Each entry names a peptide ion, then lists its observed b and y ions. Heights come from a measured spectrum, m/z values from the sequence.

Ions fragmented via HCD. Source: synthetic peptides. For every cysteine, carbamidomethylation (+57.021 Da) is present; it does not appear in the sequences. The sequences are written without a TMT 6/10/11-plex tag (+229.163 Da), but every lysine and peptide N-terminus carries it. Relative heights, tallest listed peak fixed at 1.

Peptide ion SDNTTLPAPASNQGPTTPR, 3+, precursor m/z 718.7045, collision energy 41
175.1190   0.470 "y1"
272.1717   0.250 "y2"
317.2022   0.130 "b1"
432.2292   0.450 "b2"
546.2721   0.370 "b3"
571.3198   0.250 "y5"
628.3413   0.630 "y6"
647.3198   0.600 "b4"
748.3675   1.000 "b5"
756.3999   0.200 "y7"
861.4515   0.740 "b6"
870.4428   0.240 "y8"
957.4749   0.560 "y9"
958.5043   0.240 "b7"
1028.5120   0.410 "y10"
1029.5414   0.250 "b8"
1125.5647   0.940 "y11"
1126.5941   0.390 "b9"
1196.6018   0.120 "y12"
1293.6545   0.580 "y13"

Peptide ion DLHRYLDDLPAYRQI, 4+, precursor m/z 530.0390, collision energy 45
132.1019   0.010 "y1"
251.1519   0.030 "b4^3"
260.1605   0.020 "y2"
298.1737   0.030 "b3^2"
345.1971   0.260 "b1"
374.2110   0.060 "y6^2"
376.2242   0.150 "b4^2"
381.5434   0.060 "b7^3"
416.2616   0.060 "y3"
419.8857   0.030 "b8^3"
457.7559   0.060 "b5^2"
458.2812   0.100 "b2"
488.2665   0.070 "y8^2"
514.2980   0.050 "b6^2"
571.8114   0.430 "b7^2"
579.3250   0.270 "y4"
595.3401   0.060 "b3"
629.3249   1.000 "b8^2"
650.3621   0.400 "y5"
685.8669   0.030 "b9^2"
747.4148   0.300 "y6"

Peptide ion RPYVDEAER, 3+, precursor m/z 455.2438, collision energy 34
175.1190   0.650 "y1"
193.6393   0.140 "b1^2"
304.1616   0.050 "y2"
310.1377   0.010 "y5^2"
323.6974   0.050 "b3^2"
373.2315   0.050 "b4^2"
375.1987   0.290 "y3"
386.2713   0.040 "b1"
430.7450   1.000 "b5^2"
483.3241   0.010 "b2"
489.7300   0.030 "y8^2"
495.2663   0.610 "b6^2"
504.2412   0.520 "y4"
530.7849   0.350 "b7^2"
595.3062   0.520 "b8^2"
619.2682   0.620 "y5"
718.3366   0.180 "y6"
860.4828   0.030 "b5"
881.4000   0.030 "y7"
978.4527   0.110 "y8"
989.5254   0.020 "b6"
1060.5625   0.020 "b7"

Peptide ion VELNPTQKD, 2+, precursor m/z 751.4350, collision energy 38
329.2386   0.500 "b1"
458.2812   0.870 "b2"
466.2560   0.030 "y6^2"
491.3027   0.300 "y2"
571.3653   0.470 "b3"
619.3613   0.180 "y3"
684.9162   0.260 "b8^2"
685.4082   1.000 "b4"
720.4089   0.180 "y4"
782.4610   0.060 "b5"
817.4617   0.890 "y5"
883.5087   0.080 "b6"
931.5046   0.240 "y6"
1011.5672   0.090 "b7"
1044.5887   0.160 "y7"
1173.6312   0.180 "y8"

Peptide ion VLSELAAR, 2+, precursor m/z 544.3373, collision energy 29
175.1190   0.860 "y1"
246.1561   0.050 "y2"
317.1932   0.040 "y3"
329.2386   0.550 "b1"
430.2773   0.680 "y4"
442.3227   0.210 "b2"
559.3198   0.040 "y5"
646.3519   0.280 "y6"
658.3973   1.000 "b4"
759.4359   0.990 "y7"
771.4814   0.570 "b5"
842.5185   0.810 "b6"
913.5556   0.540 "b7"

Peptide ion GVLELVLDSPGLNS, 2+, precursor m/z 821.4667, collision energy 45
220.0928   0.050 "y2"
287.1917   0.150 "b1"
386.2601   0.350 "b2"
487.2511   0.040 "y5"
499.3441   0.260 "b3"
628.3867   1.000 "b4"
741.4708   0.590 "b5"
840.5392   0.220 "b6"
953.6233   0.030 "b7"
1068.6503   0.060 "b8"